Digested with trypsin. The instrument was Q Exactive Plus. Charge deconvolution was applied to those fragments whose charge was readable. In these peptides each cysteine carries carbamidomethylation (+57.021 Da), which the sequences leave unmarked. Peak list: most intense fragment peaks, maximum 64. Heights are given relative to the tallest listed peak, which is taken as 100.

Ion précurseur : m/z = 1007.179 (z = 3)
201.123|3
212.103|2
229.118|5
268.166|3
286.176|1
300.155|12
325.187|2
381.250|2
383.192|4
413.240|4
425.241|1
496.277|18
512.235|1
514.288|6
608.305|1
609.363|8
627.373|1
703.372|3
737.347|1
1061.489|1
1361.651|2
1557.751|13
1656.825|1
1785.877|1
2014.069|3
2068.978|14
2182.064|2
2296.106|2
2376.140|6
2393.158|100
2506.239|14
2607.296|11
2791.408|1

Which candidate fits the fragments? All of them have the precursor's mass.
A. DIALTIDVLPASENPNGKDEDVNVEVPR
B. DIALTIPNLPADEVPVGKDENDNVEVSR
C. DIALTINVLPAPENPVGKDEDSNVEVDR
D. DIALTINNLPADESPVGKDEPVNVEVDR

Choice B, DIALTIPNLPADEVPVGKDENDNVEVSR. b and y ions with a match: 9 for A, 17 for B, 9 for C and 9 for D.

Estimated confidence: 0.99
Peak identities: a2 = 201.123 | int. PN = 212.103 | b2 = 229.118 | int. ALT-18 = 268.166 | int. ALT = 286.176 | b3 = 300.155 | int. IPN = 325.187 | b4 = 413.240 | int. EVPV = 425.241 | b5-18 = 496.277 | int. PADEV = 512.235 | b5 = 514.288 | int. PNLPAD = 608.305 | b6-18 = 609.363 | b6 = 627.373 | y6 = 703.372 | y9 = 1061.489 | y14 = 1557.751 | y15 = 1656.825 | y16 = 1785.877 | y19 = 2068.978 | y20 = 2182.064 | y21 = 2296.106 | y22-17 = 2376.140 | y22 = 2393.158 | y23 = 2506.239 | y24 = 2607.296 | y26 = 2791.408